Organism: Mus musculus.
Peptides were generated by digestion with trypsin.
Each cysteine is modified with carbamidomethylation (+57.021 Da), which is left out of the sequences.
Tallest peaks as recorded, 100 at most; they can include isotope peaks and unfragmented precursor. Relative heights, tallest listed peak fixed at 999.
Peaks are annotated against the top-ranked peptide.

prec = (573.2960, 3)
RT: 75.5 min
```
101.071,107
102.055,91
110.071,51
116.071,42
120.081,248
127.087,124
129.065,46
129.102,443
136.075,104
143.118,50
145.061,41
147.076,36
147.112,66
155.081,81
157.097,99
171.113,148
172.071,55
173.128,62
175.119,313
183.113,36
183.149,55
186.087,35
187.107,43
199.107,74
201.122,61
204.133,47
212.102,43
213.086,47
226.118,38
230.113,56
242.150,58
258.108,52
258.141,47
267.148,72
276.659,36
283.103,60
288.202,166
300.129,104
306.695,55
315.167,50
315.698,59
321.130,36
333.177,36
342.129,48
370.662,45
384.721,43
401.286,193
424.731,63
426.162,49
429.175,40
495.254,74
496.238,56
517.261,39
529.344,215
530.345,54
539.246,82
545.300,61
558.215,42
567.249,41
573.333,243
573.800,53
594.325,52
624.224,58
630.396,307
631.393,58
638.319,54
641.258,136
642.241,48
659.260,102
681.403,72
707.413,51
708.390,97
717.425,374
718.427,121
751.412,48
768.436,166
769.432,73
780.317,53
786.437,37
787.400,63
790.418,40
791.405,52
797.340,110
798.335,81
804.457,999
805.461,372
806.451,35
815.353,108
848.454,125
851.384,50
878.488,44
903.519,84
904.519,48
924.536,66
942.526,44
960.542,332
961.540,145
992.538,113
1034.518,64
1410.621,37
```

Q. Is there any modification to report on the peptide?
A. None.

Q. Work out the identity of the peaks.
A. 101.071 = Imm-Q, 102.055 = Imm-E, 129.102 = int. VG-CO, 157.097 = int. VG, 172.071 = b2, 173.128 = int. TV-CO, 175.119 = y1, 183.113 = int. TV-H2O, 186.087 = int. GQ, 187.107 = int. VS, 201.122 = int. TV, 212.102 = int. TQ-H2O, 230.113 = int. TQ, 242.150 = int. QL, 258.108 = int. QE, 283.103 = b3-NH3, 288.202 = y2, 300.129 = b3, 306.695 = y5-H2O²⁺, 315.698 = y5²⁺, 401.286 = y3, 429.175 = b4, 529.344 = y4, 530.345 = y4 13C, 558.215 = b5, 630.396 = y5, 641.258 = b6-H2O, 642.241 = b6-NH3, 659.260 = b6, 717.425 = y6, 718.427 = y6 13C, 786.437 = y7-H2O, 797.340 = b8-H2O, 804.457 = y7, 805.461 = y7 13C, 815.353 = b8, 903.519 = y8, 904.519 = y8 13C, 942.526 = y9-H2O, 960.542 = y9, 961.540 = y9 13C

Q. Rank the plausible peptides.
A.
- NGQEETVGVSSTQLIR, probability 0.99

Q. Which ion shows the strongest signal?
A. Ion: y7. m/z: 804.457. Corresponds to the last 7 residues (SSTQLIR), charge 1+.

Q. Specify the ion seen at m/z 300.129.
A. The peak at m/z 300.129 is the ion b3, which here means the first 3 residues (NGQ), charge 1+.